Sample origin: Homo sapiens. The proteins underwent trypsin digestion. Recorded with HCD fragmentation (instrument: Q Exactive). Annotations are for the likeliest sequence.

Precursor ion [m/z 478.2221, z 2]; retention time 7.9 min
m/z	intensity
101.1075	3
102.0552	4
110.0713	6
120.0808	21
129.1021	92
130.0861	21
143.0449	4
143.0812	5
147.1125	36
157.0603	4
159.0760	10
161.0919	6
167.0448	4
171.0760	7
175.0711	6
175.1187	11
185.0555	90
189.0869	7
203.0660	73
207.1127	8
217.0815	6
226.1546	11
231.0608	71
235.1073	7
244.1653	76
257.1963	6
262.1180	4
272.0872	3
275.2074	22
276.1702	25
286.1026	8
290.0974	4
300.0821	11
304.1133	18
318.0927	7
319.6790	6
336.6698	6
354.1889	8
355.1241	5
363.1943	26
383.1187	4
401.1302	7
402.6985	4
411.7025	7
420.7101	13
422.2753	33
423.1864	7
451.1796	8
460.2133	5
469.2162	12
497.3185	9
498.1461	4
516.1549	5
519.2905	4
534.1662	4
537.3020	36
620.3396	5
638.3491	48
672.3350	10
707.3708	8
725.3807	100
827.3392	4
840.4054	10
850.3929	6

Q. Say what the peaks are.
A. 147.1125: y1 | 275.2074: y2 | 422.2753: y3 | 537.3020: y4 | 638.3491: y5 | 319.6790: y5(2+) | 725.3807: y6 | 363.1943: y6(2+) | 840.4054: y7 | 420.7101: y7(2+) | 231.0608: b2 | 318.0927: b3 | 534.1662: b5 | 129.1021: y1-18 | 130.0861: y1-17 | 257.1963: y2-18 | 519.2905: y4-18 | 620.3396: y5-18 | 707.3708: y6-18 | 354.1889: y6-18(2+) | 411.7025: y7-18(2+) | 300.0821: b3-18 | 401.1302: b4-18 | 516.1549: b5-18 | 203.0660: a2 | 290.0974: a3 | 469.2162: parent-18(2+) | 161.0919: int(ST-28) | 171.0760: int(ST-18) | 189.0869: int(ST) | 217.0815: int(TD) | 276.1702: int(FK) | 286.1026: int(DST-18) | 304.1133: int(DST) | 451.1796: int(STDF) | 101.1075: K immonium | 120.0808: F immonium

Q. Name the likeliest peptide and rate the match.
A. DDSTDFKK
Probability correct: 99%
Other possibilities: none in contention

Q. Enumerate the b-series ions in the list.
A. b2, b3 and b5.

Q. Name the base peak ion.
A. m/z 725.3807, ion y6, the last 6 residues (STDFKK), charge 1+.